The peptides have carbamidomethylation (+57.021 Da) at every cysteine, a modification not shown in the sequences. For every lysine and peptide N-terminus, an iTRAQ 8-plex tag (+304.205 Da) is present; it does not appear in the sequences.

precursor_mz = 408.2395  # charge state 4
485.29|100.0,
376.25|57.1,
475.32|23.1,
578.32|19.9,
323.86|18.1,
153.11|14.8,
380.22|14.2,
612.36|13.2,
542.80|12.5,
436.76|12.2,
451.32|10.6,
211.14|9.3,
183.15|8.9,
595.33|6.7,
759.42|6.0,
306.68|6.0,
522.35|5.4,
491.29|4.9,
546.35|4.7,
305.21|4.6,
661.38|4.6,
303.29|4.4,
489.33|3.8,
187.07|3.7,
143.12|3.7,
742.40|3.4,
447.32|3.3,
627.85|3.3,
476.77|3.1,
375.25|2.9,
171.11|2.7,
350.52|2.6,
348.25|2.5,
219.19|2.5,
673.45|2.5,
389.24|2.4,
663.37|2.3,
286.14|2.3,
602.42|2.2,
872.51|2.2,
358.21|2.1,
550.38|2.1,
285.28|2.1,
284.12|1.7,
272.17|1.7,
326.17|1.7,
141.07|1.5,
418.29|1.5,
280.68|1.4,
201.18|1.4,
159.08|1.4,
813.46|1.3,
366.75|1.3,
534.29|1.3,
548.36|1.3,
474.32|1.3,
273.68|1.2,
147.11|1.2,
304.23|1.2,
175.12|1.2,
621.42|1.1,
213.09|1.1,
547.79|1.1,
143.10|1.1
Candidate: AVADPLFPSRPR
ID confidence: very high
Alternatives: none close
Molecular formula: C67[13C]7H120N21[15N]O19 | Calculated monoisotopic mass: 1628.9305 Da | Mass error: -1.0 ppm | Share of listed intensity explained: 80% | Protein: 60S ribosomal protein L7a (PHATRDRAFT_23079, B7GA10) | Protein positions: 17-28
Peak assignments: 175.12 y1, 272.17 y2, 612.36 y5, 306.68 y5++, 759.42 y6, 380.22 y6++, 872.51 y7, 436.76 y7++, 485.29 y8++, 323.86 y8+++, 542.80 y9++, 578.32 y10++, 627.85 y11++, 376.25 b1, 475.32 b2, 546.35 b3, 661.38 b4, 595.33 y5-NH3, 742.40 y6-NH3, 476.77 y8-NH3++, 348.25 a1, 447.32 a2, 143.12 internal-VA-CO, 159.08 internal-AD-CO, 171.11 internal-VA, 183.15 internal-PL-CO, 187.07 internal-AD, 211.14 internal-PL, 213.09 internal-DP, 284.12 internal-ADP, 286.14 internal-VAD, 326.17 internal-DPL, 358.21 internal-PLF

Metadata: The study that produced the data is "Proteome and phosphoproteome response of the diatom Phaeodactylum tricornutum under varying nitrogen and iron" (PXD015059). Origin (species): Phaeodactylum tricornutum. Experimental condition: material: cells. The digesting enzyme was trypsin. Note that the instrument was LTQ Orbitrap Velos.